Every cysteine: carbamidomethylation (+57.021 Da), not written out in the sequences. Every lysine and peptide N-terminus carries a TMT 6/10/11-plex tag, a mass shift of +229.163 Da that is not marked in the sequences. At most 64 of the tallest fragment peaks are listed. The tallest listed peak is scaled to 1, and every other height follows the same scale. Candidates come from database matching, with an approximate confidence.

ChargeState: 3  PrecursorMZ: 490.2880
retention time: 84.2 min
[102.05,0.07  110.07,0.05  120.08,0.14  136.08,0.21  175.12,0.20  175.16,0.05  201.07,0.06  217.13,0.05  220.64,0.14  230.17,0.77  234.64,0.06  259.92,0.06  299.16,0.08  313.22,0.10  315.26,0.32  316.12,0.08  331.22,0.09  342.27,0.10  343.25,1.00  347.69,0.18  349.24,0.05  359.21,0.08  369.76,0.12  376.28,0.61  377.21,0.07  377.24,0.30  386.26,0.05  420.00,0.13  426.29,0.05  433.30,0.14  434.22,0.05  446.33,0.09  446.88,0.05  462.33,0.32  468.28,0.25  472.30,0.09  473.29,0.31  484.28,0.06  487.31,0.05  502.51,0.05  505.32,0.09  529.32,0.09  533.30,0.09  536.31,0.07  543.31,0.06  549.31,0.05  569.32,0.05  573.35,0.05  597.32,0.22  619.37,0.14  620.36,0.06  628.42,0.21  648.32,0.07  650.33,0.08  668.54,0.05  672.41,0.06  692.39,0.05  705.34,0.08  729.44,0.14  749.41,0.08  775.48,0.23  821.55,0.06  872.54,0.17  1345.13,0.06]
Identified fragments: 175.12: y1 | 628.42: y5 | 775.48: y6 | 872.54: y7 | 331.22: b1 | 468.28: b2 | 234.64: b2²⁺ | 597.32: b3 | 299.16: b3²⁺ | 347.69: b4²⁺ | 569.32: a3 | 484.28: prec-H2O³⁺ | 102.05: immonium E | 110.07: immonium H | 120.08: immonium F | 230.17: intact tag
Leading candidate: THEPFNLLLR
Assignment confidence: 98%
Close rivals: none
Monoisotopic mass: 1467.8401 Da
Intensity explained: 31%
Bonds covered: 6 of 9
Source protein: Dehydrogenase/reductase 13 (DHRS13, A0ABI8AM45)
Position in protein: 131-140
Measured neutral mass: 1467.842 Da
Residues whose order the peaks leave open: N6-L9

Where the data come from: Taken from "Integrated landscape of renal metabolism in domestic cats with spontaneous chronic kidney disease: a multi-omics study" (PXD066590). The sample comes from Felis catus. The sample: material: kidney medulla. Digestion was done with trypsin. The instrument in this experiment was Orbitrap Fusion Lumos.